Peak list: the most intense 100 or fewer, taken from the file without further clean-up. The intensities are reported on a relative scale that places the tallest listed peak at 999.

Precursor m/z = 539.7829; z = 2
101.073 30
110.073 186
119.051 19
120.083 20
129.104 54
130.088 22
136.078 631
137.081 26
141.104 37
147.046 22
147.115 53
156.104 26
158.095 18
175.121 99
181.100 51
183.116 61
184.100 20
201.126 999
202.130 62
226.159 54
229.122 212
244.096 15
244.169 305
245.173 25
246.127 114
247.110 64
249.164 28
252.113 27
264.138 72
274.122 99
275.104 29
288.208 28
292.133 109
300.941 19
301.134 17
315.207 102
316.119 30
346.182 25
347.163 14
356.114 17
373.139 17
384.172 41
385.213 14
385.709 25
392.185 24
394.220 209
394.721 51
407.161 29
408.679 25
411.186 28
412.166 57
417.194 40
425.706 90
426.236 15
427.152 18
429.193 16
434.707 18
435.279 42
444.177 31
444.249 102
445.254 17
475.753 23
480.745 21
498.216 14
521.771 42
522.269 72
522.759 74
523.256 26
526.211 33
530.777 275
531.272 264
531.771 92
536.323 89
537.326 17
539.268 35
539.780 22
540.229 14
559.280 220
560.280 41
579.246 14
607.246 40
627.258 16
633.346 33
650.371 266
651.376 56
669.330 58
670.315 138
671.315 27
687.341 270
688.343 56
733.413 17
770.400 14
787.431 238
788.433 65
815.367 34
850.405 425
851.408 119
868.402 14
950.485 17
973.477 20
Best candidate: QYHNTFLR
Assignment confidence: secure
Modified residues: none; Chemical formula: C49H71N15O13; Monoisotopic mass: 1077.5356 Da; Precursor mass error: +14.5 ppm; Matched intensity: 41%; Bonds covered: 7 of 7; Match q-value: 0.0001; From protein: Small ribosomal subunit protein uS4 (rpsD, A0A1D2KMZ7); Order taken from the database: none
Peak assignments: a1 101.073, imm H 110.073, imm F 120.083, imm Y 136.078, imm Y M+1 137.081, y1-17 158.095, y1 175.121, a2 264.138, b2-18 274.122, b2-17 275.104, y2 288.208, b2 292.133, y6-18(2+) 385.213, y6-17(2+) 385.709, y6(2+) 394.220, y6(2+) M+1 394.721, b3-18 411.186, b3-17 412.166, b3 429.193, y3 435.279, y7(2+) 475.753, b4-17 526.211, parent-18(2+) 530.777, parent-17(2+) 531.272, parent-17(2+) M+1 531.771, y4 536.323, y4 M+1 537.326, parent(2+) 539.780, b5-17 627.258, y5-17 633.346, y5 650.371, y5 M+1 651.376, y6-17 770.400, y6 787.431, y6 M+1 788.433
Likely co-fragmented peptide: DLYQDEAPK/2 at m/z 539.76, with y1 147.115, b2 229.122, y2 244.169, y3 315.207, b3 392.185, y4 444.249, y5 559.280, y6 687.341, y7 850.405

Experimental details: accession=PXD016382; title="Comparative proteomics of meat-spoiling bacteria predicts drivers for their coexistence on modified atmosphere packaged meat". Recorded for this sample: material: bacterial cells; medium: meat simulation medium; time: exponential growth phase. Proteins were subjected to digestion with trypsin. Recorded with HCD fragmentation (instrument: Q Exactive HF-X).